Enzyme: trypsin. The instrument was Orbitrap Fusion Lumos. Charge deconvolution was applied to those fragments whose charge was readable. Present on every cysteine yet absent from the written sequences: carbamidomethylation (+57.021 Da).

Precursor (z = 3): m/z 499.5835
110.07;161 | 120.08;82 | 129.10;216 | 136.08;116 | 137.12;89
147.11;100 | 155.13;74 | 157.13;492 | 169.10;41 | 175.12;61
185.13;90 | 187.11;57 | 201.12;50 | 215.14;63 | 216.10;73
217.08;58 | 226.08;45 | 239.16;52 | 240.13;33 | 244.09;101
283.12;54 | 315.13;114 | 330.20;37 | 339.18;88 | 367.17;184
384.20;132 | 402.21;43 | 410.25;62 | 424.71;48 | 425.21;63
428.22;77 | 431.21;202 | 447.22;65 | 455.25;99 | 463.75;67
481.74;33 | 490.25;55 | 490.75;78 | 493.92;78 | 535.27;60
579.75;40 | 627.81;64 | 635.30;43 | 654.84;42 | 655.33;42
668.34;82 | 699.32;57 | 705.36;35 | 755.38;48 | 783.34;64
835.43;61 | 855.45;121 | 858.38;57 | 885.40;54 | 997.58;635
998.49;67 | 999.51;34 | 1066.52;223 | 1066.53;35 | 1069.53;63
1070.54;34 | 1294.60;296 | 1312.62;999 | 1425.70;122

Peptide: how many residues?
12 amino acid residues.

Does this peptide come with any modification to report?
Yes, modified as follows: a heavy SILAC label on K7 and a heavy SILAC label on K12.

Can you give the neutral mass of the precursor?
1495.729 Da; that is (m/z − 1.00728) times 3.

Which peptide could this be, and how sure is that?
AINEAYK[+8.0142]EDYHK[+8.0142]
Chance of being right: 0.99

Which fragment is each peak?
110.07 (imm H), 136.08 (imm Y), 137.12 (y1-H2O), 155.13 (y1), 157.13 (a2), 185.13 (b2), 216.10 (int NE-CO), 226.08 (int NE-H2O), 244.09 (int NE), 315.13 (int NEA), 455.25 (y3), 490.75 (y7-H2O 2+), 535.27 (y8 2+), 699.32 (y5), 835.43 (y6), 998.49 (y7), 1069.53 (y8), 1294.60 (y10-H2O), 1312.62 (y10), 1425.70 (y11)

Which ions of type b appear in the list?
b2.

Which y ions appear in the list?
y1, y3, y5, y6, y7, y8, y10 and y11.

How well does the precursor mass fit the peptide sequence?
theoretical_mz=499.5832; error=+0.6 ppm.